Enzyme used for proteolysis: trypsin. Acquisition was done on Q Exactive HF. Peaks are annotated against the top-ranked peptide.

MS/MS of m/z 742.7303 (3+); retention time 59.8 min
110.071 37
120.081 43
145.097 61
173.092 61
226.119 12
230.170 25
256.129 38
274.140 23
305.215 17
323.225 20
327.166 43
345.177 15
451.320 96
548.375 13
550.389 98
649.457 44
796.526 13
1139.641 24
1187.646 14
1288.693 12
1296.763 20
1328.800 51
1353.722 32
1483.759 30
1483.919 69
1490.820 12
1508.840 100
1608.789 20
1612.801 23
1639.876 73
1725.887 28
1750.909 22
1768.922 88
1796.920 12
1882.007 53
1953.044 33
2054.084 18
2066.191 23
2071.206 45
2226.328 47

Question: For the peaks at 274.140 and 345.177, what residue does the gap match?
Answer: Measured gap 71.037 versus residue mass 71.037: a match to alanine (A).

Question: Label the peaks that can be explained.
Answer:
| m/z | ion |
|---|---|
| 451.32 | y1 |
| 550.39 | y2 |
| 649.46 | y3 |
| 796.53 | y4 |
| 1296.76 | y8 |
| 1508.84 | y10 |
| 1639.88 | y11 |
| 1768.92 | y12 |
| 1882.01 | y13 |
| 1953.04 | y14 |
| 2054.08 | y15 |
| 173.09 | b2 |
| 274.14 | b3 |
| 345.18 | b4 |
| 1490.82 | y10-H2O |
| 1750.91 | y12-H2O |
| 256.13 | b3-H2O |
| 327.17 | b4-H2O |
| 145.10 | a2 |
| 120.08 | F immonium |
| 305.22 | whole tag |

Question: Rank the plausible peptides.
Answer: TATALEMPDRENTFVVK(+304.21) 99%

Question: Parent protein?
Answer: SH2B adapter protein 1 (Sh2b1, Q62985), residues 331 to 347; the same sequence is also encoded elsewhere (other genes: 1).

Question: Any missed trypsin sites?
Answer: Yes: after R10 (1 in all).